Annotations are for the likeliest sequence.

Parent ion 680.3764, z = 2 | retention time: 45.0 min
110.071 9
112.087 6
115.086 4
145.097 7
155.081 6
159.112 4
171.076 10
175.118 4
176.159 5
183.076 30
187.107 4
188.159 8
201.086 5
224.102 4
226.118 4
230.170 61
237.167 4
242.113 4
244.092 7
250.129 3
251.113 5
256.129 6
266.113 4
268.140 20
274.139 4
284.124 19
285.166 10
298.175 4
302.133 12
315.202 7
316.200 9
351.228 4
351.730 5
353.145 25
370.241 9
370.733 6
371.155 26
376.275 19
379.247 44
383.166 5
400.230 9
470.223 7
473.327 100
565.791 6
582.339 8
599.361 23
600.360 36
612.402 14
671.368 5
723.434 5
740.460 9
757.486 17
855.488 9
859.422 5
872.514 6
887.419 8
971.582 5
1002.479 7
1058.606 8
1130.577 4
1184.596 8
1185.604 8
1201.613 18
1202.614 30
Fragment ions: 112.087 [immonium R-NH3], 183.076 [b2-H2O], 201.086 [b2], 230.170 [whole tag], 274.139 [a3], 284.124 [b3-H2O], 302.133 [b3], 371.155 [b4-H2O], 376.275 [y1], 470.223 [b5-H2O], 473.327 [y2], 612.402 [y3-NH3], 671.368 [parent-H2O(2+)], 740.460 [y4-NH3], 757.486 [y4], 855.488 [y5-NH3], 859.422 [a8], 872.514 [y5], 887.419 [b8], 971.582 [y6], 1058.606 [y7]
Candidate sequences:
1) (+42.01)-SATSVDQRPK(+229.16) [99%]
Modifications: acetylation on the N-terminus and a TMT 6/10/11-plex tag on K10 | Formula: C54[13C]4H99N16[15N]O20 | Error: +1.9 ppm | Share of listed intensity explained: 48% | Backbone bonds with an ion: 7 of 9 | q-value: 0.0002 | Organism: Homo sapiens | Order not shown by the fragments: S1-A2, Q7-R8

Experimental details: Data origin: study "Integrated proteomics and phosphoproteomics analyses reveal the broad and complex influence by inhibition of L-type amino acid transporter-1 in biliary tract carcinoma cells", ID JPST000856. The biological source of the sample is Homo sapiens. Experimental condition: strain: KKU-100; material: biliary tract cancer cells; extract: whole proteome. The digest was prepared with trypsin. The mass spectrometer used for acquisition was Q Exactive.